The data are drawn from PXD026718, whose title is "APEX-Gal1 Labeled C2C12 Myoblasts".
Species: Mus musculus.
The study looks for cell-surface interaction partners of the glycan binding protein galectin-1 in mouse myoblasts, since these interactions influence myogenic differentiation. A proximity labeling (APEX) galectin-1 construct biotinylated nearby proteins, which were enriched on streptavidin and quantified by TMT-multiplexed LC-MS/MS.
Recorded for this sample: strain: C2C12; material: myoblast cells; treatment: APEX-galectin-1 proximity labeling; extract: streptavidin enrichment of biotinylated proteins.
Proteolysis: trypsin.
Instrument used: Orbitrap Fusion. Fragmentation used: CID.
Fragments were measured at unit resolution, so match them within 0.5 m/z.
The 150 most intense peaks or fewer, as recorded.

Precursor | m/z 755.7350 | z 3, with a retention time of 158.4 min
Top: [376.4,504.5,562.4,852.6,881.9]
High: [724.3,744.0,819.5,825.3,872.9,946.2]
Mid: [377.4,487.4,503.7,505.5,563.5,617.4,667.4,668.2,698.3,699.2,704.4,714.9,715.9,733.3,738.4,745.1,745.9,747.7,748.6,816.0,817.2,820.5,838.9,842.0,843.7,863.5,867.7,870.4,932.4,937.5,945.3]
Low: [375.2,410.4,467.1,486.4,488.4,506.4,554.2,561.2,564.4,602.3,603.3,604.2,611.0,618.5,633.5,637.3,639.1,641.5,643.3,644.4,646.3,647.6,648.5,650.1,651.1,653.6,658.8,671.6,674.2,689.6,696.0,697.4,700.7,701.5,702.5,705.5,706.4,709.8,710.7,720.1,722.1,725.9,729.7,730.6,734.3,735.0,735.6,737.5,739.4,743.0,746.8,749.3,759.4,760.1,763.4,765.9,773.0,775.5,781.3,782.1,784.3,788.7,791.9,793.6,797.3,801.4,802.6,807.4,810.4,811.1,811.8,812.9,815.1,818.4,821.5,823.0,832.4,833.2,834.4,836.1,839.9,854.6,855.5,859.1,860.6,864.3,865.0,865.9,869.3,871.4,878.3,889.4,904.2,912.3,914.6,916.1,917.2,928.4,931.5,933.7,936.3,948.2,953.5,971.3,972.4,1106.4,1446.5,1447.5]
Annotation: 376.4 y1 +K(+229.16) | 504.5 y2 +Q | 617.4 y3 +L | 704.4 y4 +S | 819.5 y5 +D | 932.4 y6 +I | 872.9 y13++ | 637.3 b5 | 611.0 b10++ | 667.4 b11++ +L | 724.3 b12++ +I | 825.3 b14++ +DS | 881.9 b15++ +L | 487.4 y2-NH3 | 802.6 y5-NH3 | 816.0 b14-H2O++ | 377.4 y1 iso1 | 488.4 y2-NH3 iso1 | 505.5 y2 iso1 | 618.5 y3 iso1 | 705.5 y4 iso1
Match: SYRDDIDLQNLIDSLQK(+229.16)
Confidence in the match: very high
PTMs: a TMT 6/10/11-plex tag on K17
Calculated monoisotopic mass: 2264.1851 Da
Intensity explained: 34%
Protein match: Tetraspanin-14 (Tspan14, Q8QZY6)
Location: 133-149
Protein's organism: Mus musculus
Order not fixed by the main ion series: S1-D4, I6-N10